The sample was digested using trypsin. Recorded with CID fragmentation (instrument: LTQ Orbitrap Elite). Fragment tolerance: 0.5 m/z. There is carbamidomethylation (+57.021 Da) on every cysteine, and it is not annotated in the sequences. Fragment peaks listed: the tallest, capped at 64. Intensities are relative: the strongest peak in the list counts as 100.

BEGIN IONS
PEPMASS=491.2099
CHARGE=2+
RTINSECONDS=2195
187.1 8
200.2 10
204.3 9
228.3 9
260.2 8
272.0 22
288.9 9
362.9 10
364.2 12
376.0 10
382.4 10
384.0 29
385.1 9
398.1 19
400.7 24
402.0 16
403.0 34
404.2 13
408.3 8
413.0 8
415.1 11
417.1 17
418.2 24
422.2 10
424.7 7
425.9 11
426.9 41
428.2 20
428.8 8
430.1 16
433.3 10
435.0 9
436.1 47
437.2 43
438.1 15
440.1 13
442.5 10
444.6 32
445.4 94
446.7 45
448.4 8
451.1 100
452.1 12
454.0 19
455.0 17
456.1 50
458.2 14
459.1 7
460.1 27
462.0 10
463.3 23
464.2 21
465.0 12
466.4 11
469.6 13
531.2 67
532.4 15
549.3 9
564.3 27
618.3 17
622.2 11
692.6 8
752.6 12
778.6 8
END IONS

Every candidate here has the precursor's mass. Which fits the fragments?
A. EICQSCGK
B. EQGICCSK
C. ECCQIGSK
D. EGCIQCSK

Answer: A

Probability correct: 0.90
Peak labels: {"y2": 204.3, "y3": 364.2, "b3": 403.0, "y7^2+": 426.9, "y4": 451.1, "y4 13C": 452.1, "b4": 531.2, "b4 13C": 532.4, "b5": 618.3, "b6": 778.6}